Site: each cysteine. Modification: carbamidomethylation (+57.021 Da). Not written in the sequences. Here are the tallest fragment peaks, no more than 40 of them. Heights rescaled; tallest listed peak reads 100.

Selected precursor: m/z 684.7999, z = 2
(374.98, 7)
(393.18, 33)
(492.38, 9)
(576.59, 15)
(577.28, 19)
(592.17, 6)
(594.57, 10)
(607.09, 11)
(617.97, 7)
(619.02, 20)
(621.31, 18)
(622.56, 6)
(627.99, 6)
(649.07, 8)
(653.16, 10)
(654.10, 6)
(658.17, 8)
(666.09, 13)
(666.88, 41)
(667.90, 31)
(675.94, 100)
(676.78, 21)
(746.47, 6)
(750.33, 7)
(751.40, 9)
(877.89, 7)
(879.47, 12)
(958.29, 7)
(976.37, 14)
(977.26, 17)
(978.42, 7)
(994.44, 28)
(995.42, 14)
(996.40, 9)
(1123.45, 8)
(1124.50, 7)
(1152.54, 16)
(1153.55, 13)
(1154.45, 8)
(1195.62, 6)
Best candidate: DTGTDEEEVFAR (firm, 99%)
Precursor mass error: +0.8 ppm; Backbone bonds with an ion: 8 of 11; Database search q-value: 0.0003; Organism: Ceratopteris richardii; Measured neutral mass: 1367.585 Da; Order not fixed by the main ion series: D1-T2, G3-T4, A11-R12
Peak labels: y3 at 393.18, y4 at 492.38, y5 at 621.31, p-H2O(2+) at 675.94, y6 at 750.33, y7 at 879.47, b9-H2O at 958.29, b9 at 976.37, y8 at 994.44, y8+i at 995.42, b10 at 1123.45, b10+i at 1124.50, y10 at 1152.54, y10+i at 1153.55

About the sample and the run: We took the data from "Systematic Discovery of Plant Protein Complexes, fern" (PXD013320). The sample material stems from Ceratopteris richardii. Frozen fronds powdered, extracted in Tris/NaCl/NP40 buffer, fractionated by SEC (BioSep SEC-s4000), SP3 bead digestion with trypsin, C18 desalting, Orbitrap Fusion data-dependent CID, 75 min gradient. Conditions of this sample: run type: fraction series; material: frond extract; extract: native extract, size exclusion chromatography. The proteins had been digested by trypsin. The measurements were made on Orbitrap Fusion. Fragments were measured at unit resolution, so match them within 0.5 m/z.